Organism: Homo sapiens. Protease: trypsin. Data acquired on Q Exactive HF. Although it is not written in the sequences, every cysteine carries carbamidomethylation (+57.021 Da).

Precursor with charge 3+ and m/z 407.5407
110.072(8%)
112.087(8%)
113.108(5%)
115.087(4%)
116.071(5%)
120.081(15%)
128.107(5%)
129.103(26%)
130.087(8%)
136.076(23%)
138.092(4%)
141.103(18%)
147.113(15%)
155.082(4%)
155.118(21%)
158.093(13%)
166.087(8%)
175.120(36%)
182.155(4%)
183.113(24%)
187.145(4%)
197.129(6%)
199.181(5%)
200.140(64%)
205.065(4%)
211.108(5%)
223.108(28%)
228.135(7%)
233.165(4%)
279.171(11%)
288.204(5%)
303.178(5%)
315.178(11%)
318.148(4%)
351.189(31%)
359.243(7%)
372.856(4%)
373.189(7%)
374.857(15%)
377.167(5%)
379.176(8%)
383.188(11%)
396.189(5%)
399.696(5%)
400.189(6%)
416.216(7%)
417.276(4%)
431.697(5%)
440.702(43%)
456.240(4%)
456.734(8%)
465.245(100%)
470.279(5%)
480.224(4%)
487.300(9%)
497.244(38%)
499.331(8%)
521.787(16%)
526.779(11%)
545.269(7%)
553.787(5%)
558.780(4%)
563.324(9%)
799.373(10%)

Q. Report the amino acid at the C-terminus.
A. R (arginine).

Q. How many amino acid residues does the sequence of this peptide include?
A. 10 residues.

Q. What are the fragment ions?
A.
mz,ion
112.087,imm. R-NH3
158.093,y1-NH3
175.120,y1
200.140,a2
211.108,b2-NH3
228.135,b2
315.178,y3-CH4SO
351.189,y6-CH4SO 2+
379.176,y3
383.188,y6 2+
431.697,y7-H2O 2+
440.702,y7 2+
465.245,y8-CH4SO 2+
480.224,y4
497.244,y8 2+
521.787,y9-CH4SO 2+
545.269,y9-NH3 2+
553.787,y9 2+

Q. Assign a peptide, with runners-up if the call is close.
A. NLIDRETGM(ox)R
Chance of being right: 99%
Runners-up: nothing close

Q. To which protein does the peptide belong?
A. Desmoplakin (DSP, P15924), residues 2114 to 2123.

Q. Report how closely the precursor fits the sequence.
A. Referenced to the computed m/z of 407.5399, the error is +1.9 ppm.

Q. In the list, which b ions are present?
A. b2.

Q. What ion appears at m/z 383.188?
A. At m/z 383.188 the ion is y6 2+, which denotes the last 6 residues (RETGMR), charge 2+.